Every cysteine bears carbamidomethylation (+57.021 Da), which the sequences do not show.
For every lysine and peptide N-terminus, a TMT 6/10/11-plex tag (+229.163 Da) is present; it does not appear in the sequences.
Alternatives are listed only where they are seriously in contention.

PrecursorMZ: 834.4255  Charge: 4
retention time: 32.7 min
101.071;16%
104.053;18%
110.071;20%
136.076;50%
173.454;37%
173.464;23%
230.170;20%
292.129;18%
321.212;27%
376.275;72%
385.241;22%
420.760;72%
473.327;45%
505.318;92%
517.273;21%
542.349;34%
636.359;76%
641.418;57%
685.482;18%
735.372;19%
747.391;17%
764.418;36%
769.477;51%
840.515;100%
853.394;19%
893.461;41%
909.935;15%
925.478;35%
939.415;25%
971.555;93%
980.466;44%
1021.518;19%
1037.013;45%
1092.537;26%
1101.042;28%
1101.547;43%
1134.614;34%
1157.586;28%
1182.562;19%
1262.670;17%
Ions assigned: 101.071 immonium Q, 104.053 immonium M, 110.071 immonium H, 136.076 immonium Y, 230.170 intact tag, 292.129 int YQ, 376.275 y1, 505.318 y2, 542.349 b3, 636.359 y3, 641.418 b4, 735.372 y10-NH3^2, 747.391 y4-NH3, 764.418 y4, 769.477 b5, 840.515 b6, 893.461 y5, 971.555 b7, 980.466 y14^2, 1021.518 y6, 1037.013 b16^2, 1092.537 b17-NH3^2, 1101.042 b17^2, 1101.547 b17^2 iso1, 1134.614 b8, 1157.586 b18^2, 1182.562 y17^2, 1262.670 b9
Top candidate: LQAVQAMYQISQEEHSQLQEQMEK
Probability: 0.99
Modifications: only the fixed ones
Formula: C137[13C]8H234N36[15N]2O47S2
Precursor mass error: -0.3 ppm
Matched intensity: 76%
Protein: Coiled-coil domain-containing protein 136 (CCDC136, Q96JN2)
Taxon: Homo sapiens
Stretches of unproven order: L1-A3, S11-S16

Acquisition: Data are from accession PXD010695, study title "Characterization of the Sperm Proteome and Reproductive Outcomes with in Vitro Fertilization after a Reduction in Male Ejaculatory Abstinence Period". Sample source (organism): Homo sapiens. Recorded for this sample: material: sperm from semen; clinical group: normal. The proteins underwent trypsin digestion. MS/MS on Orbitrap Fusion, fragmentation by HCD.